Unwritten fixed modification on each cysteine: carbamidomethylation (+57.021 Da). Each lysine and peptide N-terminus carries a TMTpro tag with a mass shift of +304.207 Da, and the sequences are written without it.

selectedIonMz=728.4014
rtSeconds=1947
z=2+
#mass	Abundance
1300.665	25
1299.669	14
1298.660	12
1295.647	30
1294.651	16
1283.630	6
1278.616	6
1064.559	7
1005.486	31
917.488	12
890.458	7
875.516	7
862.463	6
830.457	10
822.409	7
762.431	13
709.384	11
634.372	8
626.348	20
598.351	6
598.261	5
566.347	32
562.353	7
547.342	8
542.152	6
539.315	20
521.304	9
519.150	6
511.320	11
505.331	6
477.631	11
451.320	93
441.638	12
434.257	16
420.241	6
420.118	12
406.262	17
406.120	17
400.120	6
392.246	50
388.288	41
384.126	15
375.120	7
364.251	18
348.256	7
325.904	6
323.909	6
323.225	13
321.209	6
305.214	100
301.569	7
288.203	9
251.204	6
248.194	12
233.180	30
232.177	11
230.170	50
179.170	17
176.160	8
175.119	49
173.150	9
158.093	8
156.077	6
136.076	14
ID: SFSTYDK (0.95)
Mods: only the fixed ones
Elemental formula: C54[13C]14H104N10[15N]4O20
Calculated mass: 1454.7902 Da
Mass error: -1.4 ppm
Intensity explained: 43%
Cleavages seen: 5 of 6
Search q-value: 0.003
Measured neutral mass: 1454.788 Da
Ion assignments: 136.076 [imm(Y)], 305.214 [whole tag], 364.251 [a1], 392.246 [b1], 451.320 [y1], 511.320 [a2], 521.304 [b2-H2O], 539.315 [b2], 566.347 [y2], 598.351 [a3], 626.348 [b3], 709.384 [b4-H2O], 830.457 [y4], 862.463 [a5], 890.458 [b5], 917.488 [y5], 1005.486 [b6], 1064.559 [y6]

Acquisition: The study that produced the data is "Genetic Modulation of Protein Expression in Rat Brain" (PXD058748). The sample derives from Rattus norvegicus. The sample: material: whole brain. Cleaved with trypsin. MS/MS on Orbitrap Fusion, fragmentation by HCD.